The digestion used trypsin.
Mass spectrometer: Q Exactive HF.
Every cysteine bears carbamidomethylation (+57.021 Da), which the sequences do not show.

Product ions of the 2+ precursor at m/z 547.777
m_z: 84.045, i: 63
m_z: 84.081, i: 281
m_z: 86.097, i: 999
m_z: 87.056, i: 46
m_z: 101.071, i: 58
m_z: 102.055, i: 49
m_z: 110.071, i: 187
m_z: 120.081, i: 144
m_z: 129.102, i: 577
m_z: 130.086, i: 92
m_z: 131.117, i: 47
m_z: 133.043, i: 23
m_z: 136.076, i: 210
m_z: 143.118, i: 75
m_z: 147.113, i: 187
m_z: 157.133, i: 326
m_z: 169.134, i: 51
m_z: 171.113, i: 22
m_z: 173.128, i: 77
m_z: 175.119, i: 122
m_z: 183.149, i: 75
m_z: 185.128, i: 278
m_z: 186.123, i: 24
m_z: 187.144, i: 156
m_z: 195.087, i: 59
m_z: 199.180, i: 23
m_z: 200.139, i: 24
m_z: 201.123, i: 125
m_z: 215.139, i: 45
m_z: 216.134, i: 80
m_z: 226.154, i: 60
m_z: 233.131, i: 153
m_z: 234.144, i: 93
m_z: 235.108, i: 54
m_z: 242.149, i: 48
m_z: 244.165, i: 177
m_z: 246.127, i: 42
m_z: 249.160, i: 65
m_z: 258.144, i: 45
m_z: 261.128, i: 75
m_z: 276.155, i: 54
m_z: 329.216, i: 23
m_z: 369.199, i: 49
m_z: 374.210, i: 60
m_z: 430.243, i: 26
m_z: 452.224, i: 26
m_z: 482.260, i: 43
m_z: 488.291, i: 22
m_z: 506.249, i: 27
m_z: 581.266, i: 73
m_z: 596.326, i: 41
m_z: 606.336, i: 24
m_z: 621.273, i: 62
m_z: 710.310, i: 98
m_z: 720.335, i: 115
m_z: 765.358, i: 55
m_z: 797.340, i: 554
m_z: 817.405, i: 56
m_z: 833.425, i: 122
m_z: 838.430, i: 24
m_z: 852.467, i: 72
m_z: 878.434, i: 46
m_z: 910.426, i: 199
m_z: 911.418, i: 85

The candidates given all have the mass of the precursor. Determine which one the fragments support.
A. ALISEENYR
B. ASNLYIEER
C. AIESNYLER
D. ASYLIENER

A
In terms of matched b and y ions, the counts are 7 for A, 1 for B, 3 for C and 1 for D.

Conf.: 99%
Explained peaks: [(175.119, "y1"), (452.224, "y3"), (581.266, "y4"), (710.310, "y5"), (797.340, "y6"), (910.426, "y7"), (185.128, "b2"), (157.133, "a2"), (84.045, "imm(E-H2O)"), (86.097, "imm(L/I)"), (87.056, "imm(N)"), (102.055, "imm(E)"), (136.076, "imm(Y)")]